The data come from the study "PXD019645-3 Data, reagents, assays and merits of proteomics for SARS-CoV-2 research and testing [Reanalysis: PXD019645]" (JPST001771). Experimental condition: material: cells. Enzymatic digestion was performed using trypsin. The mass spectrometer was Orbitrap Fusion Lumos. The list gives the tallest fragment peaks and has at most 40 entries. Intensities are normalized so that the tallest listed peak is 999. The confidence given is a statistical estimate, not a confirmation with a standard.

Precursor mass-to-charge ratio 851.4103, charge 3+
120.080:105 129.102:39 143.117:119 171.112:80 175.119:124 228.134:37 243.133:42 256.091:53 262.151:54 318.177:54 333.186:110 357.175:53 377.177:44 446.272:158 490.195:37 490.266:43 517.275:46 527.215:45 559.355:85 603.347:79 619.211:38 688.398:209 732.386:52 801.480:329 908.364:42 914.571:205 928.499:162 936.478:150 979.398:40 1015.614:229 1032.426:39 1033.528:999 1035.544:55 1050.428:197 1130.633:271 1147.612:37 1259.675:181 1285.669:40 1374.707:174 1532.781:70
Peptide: EDGKDSEFAAIENLPGFELLSDR
Assignment confidence: strong, 90%
Modified residues: none; Calculated mass: 2551.2078 Da; Precursor error: +0.5 ppm; Backbone bonds with an ion: 10 of 22; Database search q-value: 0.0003; Order not shown by the fragments: E1-F8, I11-L14, G16-F17, S21-D22
Annotated peaks: F immonium at 120.080 | y1 at 175.119 | NL internal at 228.134 | IE internal at 243.133 | IEN internal at 357.175 | y3 at 377.177 | b9^2 at 490.195 | y4 at 490.266 | y9^2 at 517.275 | b5-18 at 527.215 | y5 at 603.347 | y6 at 732.386 | b8 at 908.364 | y8 at 936.478 | b9 at 979.398 | b10-18 at 1032.426 | y9 at 1033.528 | b10 at 1050.428